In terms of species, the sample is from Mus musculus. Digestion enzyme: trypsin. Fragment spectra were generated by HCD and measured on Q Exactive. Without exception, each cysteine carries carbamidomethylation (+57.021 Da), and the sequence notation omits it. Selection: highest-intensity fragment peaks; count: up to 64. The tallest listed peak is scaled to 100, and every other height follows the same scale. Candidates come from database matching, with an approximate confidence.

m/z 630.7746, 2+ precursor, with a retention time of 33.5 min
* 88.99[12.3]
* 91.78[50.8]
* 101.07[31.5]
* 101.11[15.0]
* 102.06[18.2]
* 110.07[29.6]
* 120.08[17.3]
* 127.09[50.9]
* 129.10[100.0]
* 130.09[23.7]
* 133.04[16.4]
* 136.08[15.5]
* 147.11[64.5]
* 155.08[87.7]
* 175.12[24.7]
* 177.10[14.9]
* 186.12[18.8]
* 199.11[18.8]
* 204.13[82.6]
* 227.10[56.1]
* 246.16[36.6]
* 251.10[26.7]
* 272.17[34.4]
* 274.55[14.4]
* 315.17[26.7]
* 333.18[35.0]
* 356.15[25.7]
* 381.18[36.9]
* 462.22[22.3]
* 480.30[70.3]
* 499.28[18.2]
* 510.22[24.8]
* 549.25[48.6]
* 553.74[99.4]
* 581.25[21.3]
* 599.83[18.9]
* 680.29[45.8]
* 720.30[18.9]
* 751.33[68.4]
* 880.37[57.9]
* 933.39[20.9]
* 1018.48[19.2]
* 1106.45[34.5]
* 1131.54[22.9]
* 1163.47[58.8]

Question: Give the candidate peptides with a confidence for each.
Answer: PGPEEAMSEEGK (confident, 99%)

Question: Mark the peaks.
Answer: 129.10 -> y1-H2O, 553.74 -> y10 2+, 155.08 -> b2, 204.13 -> y2, 751.33 -> y7, 147.11 -> y1, 880.37 -> y8, 227.10 -> internal PE, 127.09 -> a2, 549.25 -> y5, 680.29 -> y6, 381.18 -> b4, 333.18 -> y3, 315.17 -> y3-H2O, 356.15 -> internal PEE, 510.22 -> b5, 130.09 -> y1-NH3, 462.22 -> y4, 581.25 -> b6, 186.12 -> y2-H2O, 199.11 -> internal PE-CO, 102.06 -> E immonium, 101.11 -> K immonium

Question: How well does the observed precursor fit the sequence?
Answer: Theory gives m/z 630.7743; the error is then +0.5 ppm.